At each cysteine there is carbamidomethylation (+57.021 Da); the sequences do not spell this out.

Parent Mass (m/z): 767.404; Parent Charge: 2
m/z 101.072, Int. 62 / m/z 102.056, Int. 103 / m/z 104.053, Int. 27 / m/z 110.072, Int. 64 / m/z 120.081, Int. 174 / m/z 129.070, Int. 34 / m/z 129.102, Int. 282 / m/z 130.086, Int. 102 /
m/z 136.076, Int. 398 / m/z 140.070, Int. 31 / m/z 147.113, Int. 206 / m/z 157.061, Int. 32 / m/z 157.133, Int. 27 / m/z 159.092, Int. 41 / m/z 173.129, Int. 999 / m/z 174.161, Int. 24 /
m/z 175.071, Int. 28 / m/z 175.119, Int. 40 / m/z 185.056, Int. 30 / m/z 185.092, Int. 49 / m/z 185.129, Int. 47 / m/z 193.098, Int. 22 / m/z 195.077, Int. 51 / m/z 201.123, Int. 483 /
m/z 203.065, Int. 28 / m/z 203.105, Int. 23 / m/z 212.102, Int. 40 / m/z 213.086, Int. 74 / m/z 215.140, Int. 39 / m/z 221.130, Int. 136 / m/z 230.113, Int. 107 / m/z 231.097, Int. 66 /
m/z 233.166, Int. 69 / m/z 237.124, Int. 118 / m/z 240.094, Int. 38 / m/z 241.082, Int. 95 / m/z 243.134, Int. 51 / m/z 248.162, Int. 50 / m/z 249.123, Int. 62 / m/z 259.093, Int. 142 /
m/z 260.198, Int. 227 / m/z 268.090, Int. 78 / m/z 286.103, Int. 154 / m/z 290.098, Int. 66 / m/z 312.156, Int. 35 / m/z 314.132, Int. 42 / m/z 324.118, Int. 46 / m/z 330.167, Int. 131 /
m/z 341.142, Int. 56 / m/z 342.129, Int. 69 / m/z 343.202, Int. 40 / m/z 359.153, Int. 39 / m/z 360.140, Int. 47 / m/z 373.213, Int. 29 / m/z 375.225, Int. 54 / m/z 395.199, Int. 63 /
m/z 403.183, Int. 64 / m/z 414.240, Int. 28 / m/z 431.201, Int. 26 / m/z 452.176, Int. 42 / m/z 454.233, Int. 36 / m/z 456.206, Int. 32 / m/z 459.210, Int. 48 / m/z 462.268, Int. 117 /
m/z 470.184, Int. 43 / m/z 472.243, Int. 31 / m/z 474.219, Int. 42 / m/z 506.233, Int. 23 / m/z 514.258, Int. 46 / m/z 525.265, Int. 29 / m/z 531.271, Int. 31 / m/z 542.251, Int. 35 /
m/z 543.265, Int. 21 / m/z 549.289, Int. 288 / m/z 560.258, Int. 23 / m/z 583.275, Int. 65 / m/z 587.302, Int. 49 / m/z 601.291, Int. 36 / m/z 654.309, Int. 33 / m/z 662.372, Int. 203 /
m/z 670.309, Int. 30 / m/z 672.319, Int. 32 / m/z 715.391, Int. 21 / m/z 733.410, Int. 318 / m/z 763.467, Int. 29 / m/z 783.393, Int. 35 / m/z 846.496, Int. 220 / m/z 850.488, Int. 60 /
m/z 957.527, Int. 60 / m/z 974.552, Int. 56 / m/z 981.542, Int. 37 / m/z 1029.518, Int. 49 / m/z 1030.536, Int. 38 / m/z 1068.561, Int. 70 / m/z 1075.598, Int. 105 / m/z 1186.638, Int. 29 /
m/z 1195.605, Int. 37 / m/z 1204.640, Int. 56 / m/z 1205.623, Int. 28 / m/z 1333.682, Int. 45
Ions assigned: 147.113 y1 +K | 260.198 y2 +L | 375.225 y3 +D | 549.289 y5 +SS | 662.372 y6 +L | 733.410 y7 +A | 846.496 y8 +L | 974.552 y9 +Q | 1075.598 y10 +T | 1204.640 y11 +E | 1333.682 y12 +E | 201.123 b2 +SL | 330.167 b3 +E | 459.210 b4 +E | 560.258 b5 +T | 129.102 y1-H2O | 130.086 y1-NH3 | 957.527 y9-NH3 | 1186.638 y11-H2O | 312.156 b3-H2O | 542.251 b5-H2O | 670.309 b6-H2O | 783.393 b7-H2O | 173.129 a2 | 157.061 internal SS-H2O | 157.133 internal LA-CO | 175.071 internal SS | 185.056 internal SD-H2O | 185.129 internal LA | 203.065 internal SD | 203.105 internal ET-CO | 212.102 internal TQ-H2O | 213.086 internal ET-H2O | 215.140 internal LE-CO | 230.113 internal TQ | 231.097 internal ET | 241.082 internal EE-H2O | 243.134 internal LE | 259.093 internal EE | 290.098 internal SSD | 342.129 internal EET-H2O | 360.140 internal EET | 403.183 internal LSSD | 472.243 internal ETQL | 101.072 Q immonium | 102.056 E immonium
Suggested sequence: SLEETQLALSSDLK, almost certain, 99%
Modified residues: none | Elemental formula: C65H112N16O26 | Cleavages seen: 11 of 13 | From protein: Cytoskeleton-associated protein 4 (Ckap4, D3ZH41) | Protein positions: 450-463 | Protein's organism: Rattus norvegicus | Stretches of unproven order: S1-L2

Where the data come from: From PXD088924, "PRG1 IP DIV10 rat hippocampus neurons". organism=Rattus norvegicus. Recorded for this sample: material: primary hippocampal neurons, immunoprecipitate; time: 10 days in vitro. Digestion enzyme: trypsin. Recorded on Q Exactive HF-X. Charge deconvolution was applied to those fragments whose charge was readable.